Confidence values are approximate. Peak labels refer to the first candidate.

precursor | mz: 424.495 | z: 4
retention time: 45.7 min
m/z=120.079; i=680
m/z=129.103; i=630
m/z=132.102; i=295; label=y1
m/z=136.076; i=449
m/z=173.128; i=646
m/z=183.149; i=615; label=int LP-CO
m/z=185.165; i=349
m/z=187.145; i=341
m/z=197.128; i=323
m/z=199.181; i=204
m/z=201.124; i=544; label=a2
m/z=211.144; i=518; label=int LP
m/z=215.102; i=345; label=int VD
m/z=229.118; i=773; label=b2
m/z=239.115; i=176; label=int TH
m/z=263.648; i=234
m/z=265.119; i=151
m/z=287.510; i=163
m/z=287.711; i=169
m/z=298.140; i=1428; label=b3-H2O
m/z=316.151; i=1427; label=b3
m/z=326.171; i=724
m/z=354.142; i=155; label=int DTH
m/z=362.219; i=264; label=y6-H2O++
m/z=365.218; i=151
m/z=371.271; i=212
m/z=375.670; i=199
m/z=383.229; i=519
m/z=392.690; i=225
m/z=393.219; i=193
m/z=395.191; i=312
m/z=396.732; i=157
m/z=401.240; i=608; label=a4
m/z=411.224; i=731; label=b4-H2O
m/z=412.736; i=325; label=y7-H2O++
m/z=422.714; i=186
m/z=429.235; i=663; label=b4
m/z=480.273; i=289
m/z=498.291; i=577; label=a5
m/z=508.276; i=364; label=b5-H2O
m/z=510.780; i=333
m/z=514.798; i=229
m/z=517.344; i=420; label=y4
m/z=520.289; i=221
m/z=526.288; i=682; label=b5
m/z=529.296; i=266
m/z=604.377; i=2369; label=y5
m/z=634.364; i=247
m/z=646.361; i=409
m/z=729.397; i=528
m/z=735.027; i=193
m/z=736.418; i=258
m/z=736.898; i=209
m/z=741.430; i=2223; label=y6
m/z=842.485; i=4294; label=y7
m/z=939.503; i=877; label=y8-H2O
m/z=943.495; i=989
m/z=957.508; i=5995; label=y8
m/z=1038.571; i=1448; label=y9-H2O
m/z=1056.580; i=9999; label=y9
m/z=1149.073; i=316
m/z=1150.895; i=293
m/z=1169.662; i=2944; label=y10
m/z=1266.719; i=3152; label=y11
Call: LDSLPLVDTHSKRTL
Match probability: 99%
Modifications: none
Elemental formula: C74H127N21O24
Monoisotopic mass: 1693.9363 Da
Matched intensity: 79%
Backbone bonds with an ion: 11 of 14
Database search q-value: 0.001
Source protein: Vimentin (VIM, P08670)
Taxon: Homo sapiens

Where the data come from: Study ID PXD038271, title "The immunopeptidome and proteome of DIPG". Material from Homo sapiens was analysed. Immunopeptidomics of patient-derived diffuse intrinsic pontine glioma (DIPG) cell lines to find HLA class I-presented peptide targets for immunotherapy. Four HLA-A*02:01-positive cell lines were lysed and HLA complexes captured sequentially, first with the anti-HLA-A2 antibody BB7.2, then with the pan class I antibody W6/32, giving one run per antibody per line. Cell pellets lysed in IGEPAL buffer; serial immunoaffinity capture (BB7.2 then W6/32); acid elution, 5 kDa filter, C18 desalting, iRT spike; nanoLC-MS/MS on Q Exactive Plus, DDA, HCD. Experimental condition: strain: SU-DIPG35; material: cultured cells; health: diffuse intrinsic pontine glioma; medium: tumor stem medium; extract: HLA-A2 peptide pull-down (BB7.2); method: Q Exactive Plus, nanoLC-MS/MS DDA. No protease was used to prepare these peptides.